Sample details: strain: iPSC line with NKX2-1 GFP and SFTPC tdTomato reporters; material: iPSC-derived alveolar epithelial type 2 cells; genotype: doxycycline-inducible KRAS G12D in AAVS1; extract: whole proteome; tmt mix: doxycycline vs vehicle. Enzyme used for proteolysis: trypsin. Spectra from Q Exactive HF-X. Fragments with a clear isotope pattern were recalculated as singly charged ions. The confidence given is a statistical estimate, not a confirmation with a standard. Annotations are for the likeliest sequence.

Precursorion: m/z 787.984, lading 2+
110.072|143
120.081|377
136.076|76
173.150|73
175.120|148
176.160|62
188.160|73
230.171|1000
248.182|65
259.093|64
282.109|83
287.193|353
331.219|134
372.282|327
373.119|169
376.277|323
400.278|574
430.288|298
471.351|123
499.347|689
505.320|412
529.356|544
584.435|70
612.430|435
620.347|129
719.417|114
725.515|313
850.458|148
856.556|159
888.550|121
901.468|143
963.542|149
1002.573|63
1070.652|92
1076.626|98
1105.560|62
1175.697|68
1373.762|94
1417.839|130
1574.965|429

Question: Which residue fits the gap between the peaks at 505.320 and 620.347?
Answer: The gap equals 115.027 and corresponds to aspartate (D), which has a residue mass of 115.027.

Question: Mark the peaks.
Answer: y1 376.277, y2 505.320, y3 620.347, y4 719.417, y5 850.458, y6 963.542, y7 1076.626, y8 1175.697, b1 287.193, b2 400.278, b3 499.347, b4 612.430, b5 725.515, b6 856.556, b8 1070.652, a2 372.282, a3 471.351, a4 584.435, p 1574.965, cleaved tag 230.171

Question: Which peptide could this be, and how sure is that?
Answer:
* (+229.16)-GIVILMVDEK(+229.16) (high)

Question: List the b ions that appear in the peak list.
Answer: b1, b2, b3, b4, b5, b6 and b8.

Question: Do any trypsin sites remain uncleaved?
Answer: None.

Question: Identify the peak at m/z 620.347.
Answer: The peak at m/z 620.347 is assigned to y3, which represents the last 3 residues (DEK), charge 1+.

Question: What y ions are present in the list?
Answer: y1, y2, y3, y4, y5, y6, y7 and y8.